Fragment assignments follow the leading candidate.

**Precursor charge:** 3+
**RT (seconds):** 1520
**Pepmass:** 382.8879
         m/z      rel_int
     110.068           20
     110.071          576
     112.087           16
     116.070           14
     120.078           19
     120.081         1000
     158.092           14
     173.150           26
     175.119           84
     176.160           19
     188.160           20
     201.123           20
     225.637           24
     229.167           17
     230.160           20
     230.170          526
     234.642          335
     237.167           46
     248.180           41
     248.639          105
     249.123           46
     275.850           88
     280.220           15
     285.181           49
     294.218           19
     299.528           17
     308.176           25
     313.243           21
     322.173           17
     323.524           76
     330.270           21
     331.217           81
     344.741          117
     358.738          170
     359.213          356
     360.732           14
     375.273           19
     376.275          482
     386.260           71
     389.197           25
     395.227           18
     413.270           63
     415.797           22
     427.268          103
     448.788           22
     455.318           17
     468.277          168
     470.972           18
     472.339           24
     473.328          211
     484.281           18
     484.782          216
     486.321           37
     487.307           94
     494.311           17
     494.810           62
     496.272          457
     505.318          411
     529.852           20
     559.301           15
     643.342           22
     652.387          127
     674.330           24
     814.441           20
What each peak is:
376.275 → y1+ +K(+229.16)
473.328 → y2+ +P
237.167 → y2++
389.197 → b3+ +RTM
559.301 → b5+ +LG
674.330 → b6+ +D
455.318 → y2-H2O+
230.160 → a2+
112.087 → Imm-R-NH3
230.170 → whole tag
What it could be:
1) RTMLGDPK(+229.16) | 45%
Observed mass: 1145.642 Da

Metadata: Species sampled: Mus musculus. Conditions of this sample: strain: C57BL/6N; sex: male and female mixed in TMT set. The sample was digested using trypsin. Instrument used: Orbitrap Exploris 240. Fragmentation used: HCD.